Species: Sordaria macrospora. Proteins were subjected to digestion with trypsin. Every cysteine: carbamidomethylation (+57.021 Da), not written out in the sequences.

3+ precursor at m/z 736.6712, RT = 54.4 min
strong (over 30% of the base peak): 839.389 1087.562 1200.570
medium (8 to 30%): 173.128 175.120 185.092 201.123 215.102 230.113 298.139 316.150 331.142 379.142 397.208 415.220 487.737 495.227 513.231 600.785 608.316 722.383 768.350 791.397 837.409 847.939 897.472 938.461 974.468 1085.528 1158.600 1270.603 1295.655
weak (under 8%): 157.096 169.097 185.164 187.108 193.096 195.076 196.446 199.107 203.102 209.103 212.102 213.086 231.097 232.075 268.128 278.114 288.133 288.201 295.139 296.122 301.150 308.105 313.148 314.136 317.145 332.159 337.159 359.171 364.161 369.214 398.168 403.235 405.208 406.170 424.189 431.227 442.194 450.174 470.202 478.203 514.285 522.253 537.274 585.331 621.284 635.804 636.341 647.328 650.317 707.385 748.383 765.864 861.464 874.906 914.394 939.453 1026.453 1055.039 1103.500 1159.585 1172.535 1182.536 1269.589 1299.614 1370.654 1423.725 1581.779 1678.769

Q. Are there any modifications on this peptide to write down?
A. Yes. Reportable: deamidation on N13.

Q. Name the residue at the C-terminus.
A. Arginine, i.e. R.

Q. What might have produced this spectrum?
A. ETTQAFCAVPEHN(deam)TFLADR
Match confidence: very high

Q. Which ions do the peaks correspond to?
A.
* 175.120 = y1
* 203.102 = a2
* 213.086 = b2-H2O
* 231.097 = b2
* 301.150 = internal TQA
* 314.136 = b3-H2O
* 331.142 = internal CAV
* 364.161 = internal PEH
* 379.142 = internal AFC
* 397.208 = internal AVPE
* 442.194 = b4-H2O
* 487.737 = y8^2+
* 513.231 = b5-H2O
* 600.785 = y10^2+
* 650.317 = y11^2+
* 722.383 = y6
* 765.864 = y13^2+
* 837.409 = y7
* 839.389 = y14^2+
* 874.906 = y15^2+
* 974.468 = y8
* 1103.500 = y9
* 1182.536 = y10-H2O
* 1200.570 = y10
* 1299.614 = y11
* 1370.654 = y12